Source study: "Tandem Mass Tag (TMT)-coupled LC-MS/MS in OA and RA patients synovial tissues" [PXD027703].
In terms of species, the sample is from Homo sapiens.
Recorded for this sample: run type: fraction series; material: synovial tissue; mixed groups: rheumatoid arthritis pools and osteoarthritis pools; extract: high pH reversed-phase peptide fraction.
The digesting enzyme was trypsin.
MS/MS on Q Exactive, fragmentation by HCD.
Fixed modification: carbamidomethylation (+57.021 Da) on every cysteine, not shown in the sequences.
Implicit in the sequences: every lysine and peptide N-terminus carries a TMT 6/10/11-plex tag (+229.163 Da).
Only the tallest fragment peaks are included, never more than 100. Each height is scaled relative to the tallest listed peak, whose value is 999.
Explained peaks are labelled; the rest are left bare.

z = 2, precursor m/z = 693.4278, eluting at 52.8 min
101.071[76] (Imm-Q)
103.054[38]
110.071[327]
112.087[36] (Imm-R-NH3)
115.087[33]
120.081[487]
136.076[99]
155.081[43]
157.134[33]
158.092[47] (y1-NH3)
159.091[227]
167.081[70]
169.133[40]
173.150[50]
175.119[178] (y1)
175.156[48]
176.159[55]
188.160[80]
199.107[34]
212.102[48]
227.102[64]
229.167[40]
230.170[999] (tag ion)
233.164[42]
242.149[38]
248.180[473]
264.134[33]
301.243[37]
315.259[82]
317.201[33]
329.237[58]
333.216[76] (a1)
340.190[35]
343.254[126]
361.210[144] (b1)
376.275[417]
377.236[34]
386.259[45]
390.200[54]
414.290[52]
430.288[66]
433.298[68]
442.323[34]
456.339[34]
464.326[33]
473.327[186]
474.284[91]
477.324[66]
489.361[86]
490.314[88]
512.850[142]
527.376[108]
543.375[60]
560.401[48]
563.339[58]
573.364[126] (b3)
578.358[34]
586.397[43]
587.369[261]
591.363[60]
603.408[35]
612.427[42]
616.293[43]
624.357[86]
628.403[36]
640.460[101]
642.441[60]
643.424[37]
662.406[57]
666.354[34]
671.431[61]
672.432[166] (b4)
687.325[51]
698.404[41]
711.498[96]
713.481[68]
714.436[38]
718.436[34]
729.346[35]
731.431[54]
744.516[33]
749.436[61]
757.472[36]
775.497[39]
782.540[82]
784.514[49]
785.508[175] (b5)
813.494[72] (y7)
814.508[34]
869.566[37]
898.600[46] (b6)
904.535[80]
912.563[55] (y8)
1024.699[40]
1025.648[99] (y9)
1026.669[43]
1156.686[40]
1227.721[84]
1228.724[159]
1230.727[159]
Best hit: MLVVLLQANR
Estimated confidence: 90%
Modified residues: only the fixed ones; Molecular formula: C59[13C]4H113N16[15N]O15S; Monoisotopic mass: 1384.8427 Da; Precursor error: -1.2 ppm; Intensity explained: 25%; Backbone bonds with an ion: 7 of 9; Measured neutral mass: 1384.841 Da; Residues whose order the peaks leave open: Q7-N9